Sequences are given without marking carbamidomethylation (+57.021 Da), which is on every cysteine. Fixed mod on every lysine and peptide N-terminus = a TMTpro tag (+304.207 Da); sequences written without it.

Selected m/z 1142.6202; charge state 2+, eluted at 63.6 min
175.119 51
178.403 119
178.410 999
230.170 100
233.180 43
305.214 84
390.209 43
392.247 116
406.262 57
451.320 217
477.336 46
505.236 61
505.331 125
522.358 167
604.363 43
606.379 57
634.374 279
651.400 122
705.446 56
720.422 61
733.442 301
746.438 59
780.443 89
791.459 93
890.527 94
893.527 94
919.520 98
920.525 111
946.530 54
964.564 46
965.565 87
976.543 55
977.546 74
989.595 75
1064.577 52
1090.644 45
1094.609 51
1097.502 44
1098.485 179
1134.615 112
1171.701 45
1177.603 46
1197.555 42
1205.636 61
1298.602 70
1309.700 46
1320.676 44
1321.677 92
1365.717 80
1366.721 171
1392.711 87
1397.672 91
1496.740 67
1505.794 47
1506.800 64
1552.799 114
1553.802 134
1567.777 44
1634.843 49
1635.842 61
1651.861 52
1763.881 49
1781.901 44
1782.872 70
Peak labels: 451.32 is y1 +K, 522.36 is y2 +A, 651.40 is y3 +E, 780.44 is y4 +E, 893.53 is y5 +L, 964.56 is y6 +A, 1365.72 is y10, 392.25 is b1 +S, 505.33 is b2 +L, 634.37 is b3 +E, 733.44 is b4 +V, 919.52 is b5 +W, 976.54 is b6 +G, 1320.68 is b9 +SQE, 477.34 is a2, 606.38 is a3, 705.45 is a4, 305.21 is intact tag, 920.53 is b5+i
ID: SLEVWGSQEALEEAK, probability 0.99
Modified residues: only the fixed ones | Theoretical neutral mass: 2283.2244 Da | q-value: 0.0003 | Protein: DNA repair protein complementing XP-A cells (XPA, P23025)

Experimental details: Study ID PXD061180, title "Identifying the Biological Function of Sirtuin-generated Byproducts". The biological material was derived from Homo sapiens. Recorded for this sample: strain: HCT116; material: cell lysate; extract: soluble fraction after 48-58 °C heat gradient; multiplexed treatments: water control, O-acetyl-ADP-ribose, ADP-ribose, nicotinamide, NAD, AMP (1 mM each). Proteolysis was carried out with trypsin. Acquisition: HCD on Orbitrap Fusion Lumos.